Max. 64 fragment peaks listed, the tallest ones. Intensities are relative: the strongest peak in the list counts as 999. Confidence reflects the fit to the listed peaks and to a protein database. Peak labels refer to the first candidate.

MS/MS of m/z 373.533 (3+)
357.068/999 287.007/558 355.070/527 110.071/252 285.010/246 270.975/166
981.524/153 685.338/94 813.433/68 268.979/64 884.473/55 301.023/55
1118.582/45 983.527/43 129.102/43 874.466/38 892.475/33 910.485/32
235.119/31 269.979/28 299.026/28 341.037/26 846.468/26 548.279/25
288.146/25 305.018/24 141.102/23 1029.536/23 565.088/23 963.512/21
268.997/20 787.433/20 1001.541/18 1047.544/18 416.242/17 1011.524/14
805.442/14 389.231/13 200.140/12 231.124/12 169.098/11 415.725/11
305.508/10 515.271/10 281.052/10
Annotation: y5 (548.279), y6 +H (685.338), y7 +K (813.433), y8 +A (884.473), y9 +P (981.524), b2 +HP (235.119), b9 (1029.536), b9 2+ (515.271), y9-H2O (963.512), b3-H2O (288.146), b4-H2O (416.242), b9-H2O (1011.524), a9 (1001.541), prec (1118.582), Imm-H (110.071)
Candidate: HPAKHRNTSA (99%)
Elemental formula: C46H75N19O14
Intensity explained: 21%
Backbone bonds with an ion: 6 of 9
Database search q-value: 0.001
Protein: RING finger and SPRY domain-containing protein 1 (RSPRY1, Q96DX4)
Organism: Homo sapiens
Measured neutral mass: 1117.577 Da
Order not shown by the fragments: R6-S9

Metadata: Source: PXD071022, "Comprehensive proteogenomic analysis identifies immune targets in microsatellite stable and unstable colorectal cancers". Species of origin: Homo sapiens. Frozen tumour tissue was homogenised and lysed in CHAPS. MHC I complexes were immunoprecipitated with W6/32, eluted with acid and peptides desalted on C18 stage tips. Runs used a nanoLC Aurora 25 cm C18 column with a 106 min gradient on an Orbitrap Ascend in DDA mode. Experimental condition: material: primary tumor tissue (colon); clinical group: colorectal adenocarcinoma; extract: HLA class I peptides (W6/32 immunoprecipitation). Digestion enzyme: none used. Instrument of acquisition: Orbitrap Ascend.